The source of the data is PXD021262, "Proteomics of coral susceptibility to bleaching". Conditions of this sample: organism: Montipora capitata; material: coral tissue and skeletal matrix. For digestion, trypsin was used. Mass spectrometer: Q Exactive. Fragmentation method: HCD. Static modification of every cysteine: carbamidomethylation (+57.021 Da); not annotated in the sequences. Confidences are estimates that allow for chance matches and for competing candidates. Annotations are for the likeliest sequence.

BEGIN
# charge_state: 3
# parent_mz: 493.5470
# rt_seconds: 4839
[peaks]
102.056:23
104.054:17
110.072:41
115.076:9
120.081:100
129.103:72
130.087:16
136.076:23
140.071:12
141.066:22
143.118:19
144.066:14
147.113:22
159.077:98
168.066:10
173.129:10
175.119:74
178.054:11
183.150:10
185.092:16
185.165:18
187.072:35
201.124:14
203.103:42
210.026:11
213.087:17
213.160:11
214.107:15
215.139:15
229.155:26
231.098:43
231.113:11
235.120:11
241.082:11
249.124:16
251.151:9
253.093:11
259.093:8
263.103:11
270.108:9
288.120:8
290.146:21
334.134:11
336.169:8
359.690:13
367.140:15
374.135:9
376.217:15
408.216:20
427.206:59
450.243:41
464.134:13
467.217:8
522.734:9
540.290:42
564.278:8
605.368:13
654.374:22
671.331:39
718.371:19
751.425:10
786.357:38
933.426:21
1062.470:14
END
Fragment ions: y1 (175.119) | y2 (290.146) | y3 (427.206) | y3²⁺ (214.107) | y4 (540.290) | y5 (671.331) | y5²⁺ (336.169) | y6 (786.357) | y7 (933.426) | y7²⁺ (467.217) | y8 (1062.470) | b2 (187.072) | b3 (288.120) | y8-H2O²⁺ (522.734) | b3-H2O (270.108) | a2 (159.077) | internal TE-CO (203.103) | internal TE-H2O (213.087) | internal TE (231.098) | internal EE-H2O (241.082) | internal LH (251.151) | internal HD (253.093) | internal EE (259.093) | internal FD (263.103) | imm. E (102.056) | imm. M (104.054) | imm. H (110.072) | imm. F (120.081)
Sequence: DATEEFDMLHDR
Certainty: 99%
Modifications: none; Theoretical neutral mass: 1477.6144 Da; Share of listed intensity explained: 58%; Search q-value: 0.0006; Stretches of unproven order: D1-A2